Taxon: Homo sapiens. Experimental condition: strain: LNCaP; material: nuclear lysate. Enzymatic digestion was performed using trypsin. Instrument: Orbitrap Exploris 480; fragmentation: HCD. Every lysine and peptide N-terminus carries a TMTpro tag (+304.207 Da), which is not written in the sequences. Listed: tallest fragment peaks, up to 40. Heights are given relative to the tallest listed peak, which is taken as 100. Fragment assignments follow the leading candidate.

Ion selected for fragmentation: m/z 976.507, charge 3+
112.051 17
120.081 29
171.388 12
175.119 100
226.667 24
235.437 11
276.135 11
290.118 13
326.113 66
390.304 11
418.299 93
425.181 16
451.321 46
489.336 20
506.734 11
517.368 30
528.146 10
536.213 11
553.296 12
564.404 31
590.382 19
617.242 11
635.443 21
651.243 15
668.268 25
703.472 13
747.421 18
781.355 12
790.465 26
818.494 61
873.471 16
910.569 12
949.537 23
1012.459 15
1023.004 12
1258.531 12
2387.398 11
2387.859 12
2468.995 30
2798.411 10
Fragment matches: 175.119 is y1, 326.113 is y2, 425.181 is y3, 668.268 is y5, 781.355 is y6, 418.299 is b1, 489.336 is b2, 590.382 is b3, 703.472 is b4, 818.494 is b5, 949.537 is b6, 536.213 is y4-H2O, 651.243 is y5-NH3, 390.304 is a1
Assignment: IATLDMSSDQIAANLQAVINEVC[Trioxidation]R
Chance of being right: 40%
Other candidates: another sequence or form (60%)